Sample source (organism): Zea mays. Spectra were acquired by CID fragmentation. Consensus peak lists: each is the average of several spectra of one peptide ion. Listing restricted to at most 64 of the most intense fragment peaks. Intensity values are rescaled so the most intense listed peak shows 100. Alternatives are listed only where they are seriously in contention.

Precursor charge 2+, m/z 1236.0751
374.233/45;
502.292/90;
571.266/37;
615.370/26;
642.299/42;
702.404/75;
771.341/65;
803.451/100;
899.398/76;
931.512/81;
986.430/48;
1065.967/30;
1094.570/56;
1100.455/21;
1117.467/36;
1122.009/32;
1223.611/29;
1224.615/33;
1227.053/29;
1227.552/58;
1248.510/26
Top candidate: DLLNDAEQSMMEYQTSIQNLK, 99%
PTMs: none
Elemental formula: C103H167N27O39S2
Intensity explained: 95%
Bond coverage: 15 of 20
Order not fixed by the main ion series: D1-L2, L3-D5, N19-K21
Peak identities: 374.233 -> y3 | 502.292 -> y4 | 615.370 -> y5 | 702.404 -> y6 | 803.451 -> y7 | 931.512 -> y8 | 1094.570 -> y9 | 1223.611 -> y10 | 1122.009 -> y19 2+ | 571.266 -> b5 | 642.299 -> b6 | 771.341 -> b7 | 899.398 -> b8 | 986.430 -> b9 | 1117.467 -> b10 | 1248.510 -> b11 | 1227.053 -> precursor-H2O 2+ | 1227.552 -> precursor-NH3 2+ | 1224.615 -> y10 M+1